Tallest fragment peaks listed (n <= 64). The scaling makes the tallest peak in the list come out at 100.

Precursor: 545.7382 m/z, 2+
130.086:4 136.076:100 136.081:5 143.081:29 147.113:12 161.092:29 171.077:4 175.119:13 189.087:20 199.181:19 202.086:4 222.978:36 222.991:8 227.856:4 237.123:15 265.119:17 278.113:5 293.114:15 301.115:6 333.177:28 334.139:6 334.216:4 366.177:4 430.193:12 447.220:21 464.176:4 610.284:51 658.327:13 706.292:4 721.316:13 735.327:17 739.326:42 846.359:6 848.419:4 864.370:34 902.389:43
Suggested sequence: STYEYNGEK - 99%
PTMs: none; Molecular formula: C47H67N11O19; Precursor error: +0.3 ppm; Backbone bonds with an ion: 6 of 8; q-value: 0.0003; Protein: Aminopeptidase (KK1_040231, A0A151R7C2); Location: 121-129; Observed mass: 1089.462 Da; Order not shown by the fragments: S1-T2, G7-E8
Matched peaks: 147.113 y1 +K, 333.177 y3 +GE, 447.220 y4 +N, 610.284 y5 +Y, 739.326 y6 +E, 902.389 y7 +Y, 189.087 b2 +ST, 130.086 y1-NH3, 430.193 y4-NH3, 721.316 y6-H2O, 171.077 b2-H2O, 334.139 b3-H2O, 161.092 a2, 237.123 internal TY-CO, 265.119 internal TY, 278.113 internal YN, 293.114 internal YE, 301.115 internal NGE, 464.176 internal EYNG, 136.076 imm Y

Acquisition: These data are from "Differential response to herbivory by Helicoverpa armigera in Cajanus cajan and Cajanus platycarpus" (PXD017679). Organism(s): Cajanus cajan. Sample conditions: material: leaf. The proteins had been digested by trypsin. Spectra from Q Exactive HF.